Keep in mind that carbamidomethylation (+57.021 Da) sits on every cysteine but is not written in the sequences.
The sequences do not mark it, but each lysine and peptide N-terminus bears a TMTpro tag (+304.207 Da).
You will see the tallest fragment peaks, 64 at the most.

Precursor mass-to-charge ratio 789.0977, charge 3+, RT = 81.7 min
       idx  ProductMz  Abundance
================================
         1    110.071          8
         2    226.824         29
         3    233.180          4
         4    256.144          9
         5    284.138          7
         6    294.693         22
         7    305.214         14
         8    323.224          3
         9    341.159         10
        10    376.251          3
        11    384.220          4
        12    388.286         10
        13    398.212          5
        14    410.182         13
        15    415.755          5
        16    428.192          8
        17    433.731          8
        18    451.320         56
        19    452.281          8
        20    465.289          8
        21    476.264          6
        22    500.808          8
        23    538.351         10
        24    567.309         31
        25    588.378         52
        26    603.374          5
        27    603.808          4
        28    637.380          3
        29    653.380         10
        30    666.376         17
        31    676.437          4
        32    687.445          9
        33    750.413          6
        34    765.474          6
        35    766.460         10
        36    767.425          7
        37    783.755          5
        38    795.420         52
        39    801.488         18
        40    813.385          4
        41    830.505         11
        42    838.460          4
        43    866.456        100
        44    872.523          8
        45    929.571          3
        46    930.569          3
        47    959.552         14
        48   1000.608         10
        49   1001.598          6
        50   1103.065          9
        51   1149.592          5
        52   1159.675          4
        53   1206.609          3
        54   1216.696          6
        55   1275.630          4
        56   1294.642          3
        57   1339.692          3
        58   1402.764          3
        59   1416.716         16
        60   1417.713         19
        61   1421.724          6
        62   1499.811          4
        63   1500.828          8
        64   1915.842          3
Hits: {"FDVEAPWGSLSANVHK": "very strong"}
PTMs: only the fixed ones | Calculated monoisotopic mass: 2364.2723 Da | Bond coverage: 14 of 15 | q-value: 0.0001
Fragment annotation:
mz,ion
451.320,y1+
588.378,y2+
294.693,y2++
687.445,y3+
801.488,y4+
872.523,y5+
959.552,y6+
1159.675,y8+
1216.696,y9+
1402.764,y10+
750.413,y11++
452.281,b1+
567.309,b2+
666.376,b3+
795.420,b4+
866.456,b5+
1149.592,b7+
1206.609,b8+
1275.630,b9-H2O+
767.425,a4+
838.460,a5+
256.144,int. PW-CO
284.138,int. PW
341.159,int. PWG
428.192,int. PWGS
110.071,immonium H
305.214,tag ion

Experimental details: The peptides result from digestion with trypsin. The mass spectrometer used for acquisition was Orbitrap Fusion Lumos.